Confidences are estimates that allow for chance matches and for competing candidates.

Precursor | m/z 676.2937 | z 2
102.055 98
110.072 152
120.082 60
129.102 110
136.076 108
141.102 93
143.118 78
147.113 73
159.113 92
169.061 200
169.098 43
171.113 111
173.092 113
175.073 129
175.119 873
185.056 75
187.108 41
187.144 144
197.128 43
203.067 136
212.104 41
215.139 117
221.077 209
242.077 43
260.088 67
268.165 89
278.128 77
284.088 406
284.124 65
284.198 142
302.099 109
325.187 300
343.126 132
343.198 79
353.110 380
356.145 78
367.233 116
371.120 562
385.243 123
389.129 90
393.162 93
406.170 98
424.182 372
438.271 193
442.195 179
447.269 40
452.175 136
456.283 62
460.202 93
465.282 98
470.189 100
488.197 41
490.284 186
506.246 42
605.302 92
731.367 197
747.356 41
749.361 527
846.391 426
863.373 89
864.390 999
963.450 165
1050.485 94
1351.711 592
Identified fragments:
175.119 → y1
278.128 → y2
490.284 → y4
605.302 → y5
749.361 → y7
864.390 → y8
963.450 → y9
1050.485 → y10
302.099 → b3
389.129 → b4
488.197 → b5
846.391 → y8-H2O
424.182 → y8-NH3++
169.061 → b2-H2O
284.088 → b3-H2O
371.120 → b4-H2O
470.189 → b5-H2O
102.055 → a1
460.202 → a5
159.113 → internal-SV-CO
169.098 → internal-SV-H2O
175.073 → internal-DS-CO
185.056 → internal-DS-H2O
187.108 → internal-SV
203.067 → internal-DS
242.077 → internal-GDS-H2O
260.088 → internal-GDS
Best match: EGDSVDGSDLVCR [0.99]
Modified residues: none; Calculated monoisotopic mass: 1350.5722 Da; Precursor error: +0.5 ppm; Intensity explained: 56%; Protein: Pyruvate carboxylase (SMACR_05967, A0A8S8ZUM7); Location: 1134-1146; Species: Sordaria macrospora; Observed mass: 1350.573 Da

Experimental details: This one is from Sordaria macrospora. Experimental condition: material: mycelium; medium: Sordaria Westergaard's medium with 50 nM biotin and 40 mg/L arginine; time: 4 days growth; treatment: biotin boost 10 µM, 30 min; extract: biotin affinity purification (Strep-Tactin). enzyme=trypsin. Source instrument: Q Exactive HF. Note that fragments of known charge are reported as if singly charged.